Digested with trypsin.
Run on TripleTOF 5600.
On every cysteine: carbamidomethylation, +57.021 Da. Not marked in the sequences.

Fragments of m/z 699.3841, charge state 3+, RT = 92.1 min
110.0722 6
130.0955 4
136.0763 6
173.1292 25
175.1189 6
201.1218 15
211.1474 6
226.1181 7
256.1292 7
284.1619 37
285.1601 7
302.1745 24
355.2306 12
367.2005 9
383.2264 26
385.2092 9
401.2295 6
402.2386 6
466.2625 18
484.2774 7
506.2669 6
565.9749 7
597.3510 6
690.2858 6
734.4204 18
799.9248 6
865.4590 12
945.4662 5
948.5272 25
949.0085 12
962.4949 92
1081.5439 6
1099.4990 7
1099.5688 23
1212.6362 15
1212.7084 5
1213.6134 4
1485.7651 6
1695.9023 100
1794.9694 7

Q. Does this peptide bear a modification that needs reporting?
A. No reportable modification.

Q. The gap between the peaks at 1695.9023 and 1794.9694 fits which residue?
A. The match is valine (V): gap 99.0671, residue mass 99.0684.

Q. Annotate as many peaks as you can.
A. 175.12 = y1, 962.49 = y8, 1099.57 = y9, 1212.64 = y10, 1485.77 = y13, 799.92 = y14^2, 1695.90 = y15, 1794.97 = y16, 948.53 = y17^2, 201.12 = b2, 302.17 = b3, 945.47 = y8-NH3, 1081.54 = y9-H2O, 284.16 = b3-H2O, 383.23 = b4-H2O, 173.13 = a2, 385.21 = int. PISS, 484.28 = int. PISSV, 110.07 = imm. H, 136.08 = imm. Y

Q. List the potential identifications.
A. SLTVPISSVIHPGYEEVLR
P(correct): 99%